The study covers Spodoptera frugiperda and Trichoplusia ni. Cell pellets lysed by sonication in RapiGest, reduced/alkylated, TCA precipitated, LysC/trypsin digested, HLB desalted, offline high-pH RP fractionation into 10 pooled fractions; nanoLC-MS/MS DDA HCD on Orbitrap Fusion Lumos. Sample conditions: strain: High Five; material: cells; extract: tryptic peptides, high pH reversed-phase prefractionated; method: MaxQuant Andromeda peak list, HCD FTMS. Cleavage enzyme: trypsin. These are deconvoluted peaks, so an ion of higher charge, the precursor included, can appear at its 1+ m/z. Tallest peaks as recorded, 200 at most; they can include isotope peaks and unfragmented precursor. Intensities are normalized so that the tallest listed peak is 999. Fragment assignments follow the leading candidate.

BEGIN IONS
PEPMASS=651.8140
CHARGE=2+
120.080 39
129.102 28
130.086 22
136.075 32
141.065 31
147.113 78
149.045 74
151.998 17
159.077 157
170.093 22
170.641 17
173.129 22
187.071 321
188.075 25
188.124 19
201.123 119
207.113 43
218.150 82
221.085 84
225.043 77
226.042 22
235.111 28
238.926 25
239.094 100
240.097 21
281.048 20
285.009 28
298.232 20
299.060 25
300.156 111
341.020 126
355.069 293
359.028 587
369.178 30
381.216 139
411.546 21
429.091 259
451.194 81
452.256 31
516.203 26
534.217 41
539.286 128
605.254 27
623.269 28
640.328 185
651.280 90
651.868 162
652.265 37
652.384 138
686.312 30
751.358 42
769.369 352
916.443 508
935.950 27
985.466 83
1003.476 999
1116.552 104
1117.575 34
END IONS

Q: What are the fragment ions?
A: y(1) +K at 147.113, y(2) +A at 218.150, y(3) +Y at 381.216, y(4) +A at 452.256, y(5) +S at 539.286, y(6) +T at 640.328, y(7) +E at 769.369, y(8) +F at 916.443, y(9) +S at 1003.476, y(10) +I at 1116.552, b(2) +GE at 187.071, b(3) +I at 300.156, y(1)-H2O at 129.102, y(1)-NH3 at 130.086, y(2)-NH3 at 201.123, y(7)-H2O at 751.358, y(9)-H2O at 985.466, b(4)-H2O at 369.178, a(2) at 159.077, immonium F at 120.080, immonium Y at 136.075, b(2) M+1 at 188.075

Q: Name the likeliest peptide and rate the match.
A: GEISFETSAYAK (0.99)

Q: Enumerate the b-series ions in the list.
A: b2 and b3.

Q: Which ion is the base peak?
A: It is y(9) at m/z 1003.476: the last 9 residues (SFETSAYAK), charge 1+.

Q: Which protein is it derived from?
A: ER membrane protein complex subunit 8/9 homolog (LOC113498052, A0A7E5VZJ6, Trichoplusia ni), residues 2 to 13.

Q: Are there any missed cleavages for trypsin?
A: No missed cleavages.